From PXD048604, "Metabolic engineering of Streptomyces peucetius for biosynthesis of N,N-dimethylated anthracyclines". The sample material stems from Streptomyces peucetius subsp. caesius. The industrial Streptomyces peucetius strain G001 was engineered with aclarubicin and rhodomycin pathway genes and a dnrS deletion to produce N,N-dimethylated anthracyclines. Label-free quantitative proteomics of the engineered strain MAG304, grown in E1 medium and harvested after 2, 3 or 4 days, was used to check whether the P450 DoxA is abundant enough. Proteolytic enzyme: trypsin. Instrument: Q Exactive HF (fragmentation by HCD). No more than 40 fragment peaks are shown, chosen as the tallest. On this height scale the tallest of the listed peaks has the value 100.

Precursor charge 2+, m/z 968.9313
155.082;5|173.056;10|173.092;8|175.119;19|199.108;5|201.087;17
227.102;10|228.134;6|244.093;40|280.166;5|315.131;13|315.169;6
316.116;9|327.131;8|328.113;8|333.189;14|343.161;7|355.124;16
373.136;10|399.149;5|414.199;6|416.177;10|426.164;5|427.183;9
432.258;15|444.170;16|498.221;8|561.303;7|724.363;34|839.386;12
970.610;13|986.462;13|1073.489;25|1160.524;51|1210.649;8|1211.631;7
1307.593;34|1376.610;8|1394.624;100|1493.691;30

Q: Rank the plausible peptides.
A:
  AEDGAVSFSSFDYEVSAR | near certain

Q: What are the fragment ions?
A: internal DG at 173.06; a2 at 173.09; y1 at 175.12; b2 at 201.09; internal GAV at 228.13; internal DGA at 244.09; internal GAVS at 315.17; b3 at 316.12; y3 at 333.19; internal DGAV at 343.16; b4-H2O at 355.12; b4 at 373.14; a5 at 416.18; b5-H2O at 426.16; y4 at 432.26; b5 at 444.17; y5 at 561.30; y6 at 724.36; y7 at 839.39; y8 at 986.46; y9 at 1073.49; y10 at 1160.52; y11 at 1307.59; y12-H2O at 1376.61; y12 at 1394.62; y13 at 1493.69

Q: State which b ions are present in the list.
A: b2, b3, b4 and b5.

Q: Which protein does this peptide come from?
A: Beta sliding clamp (dnaN, A0ABY6IBE1), residues 37 to 54.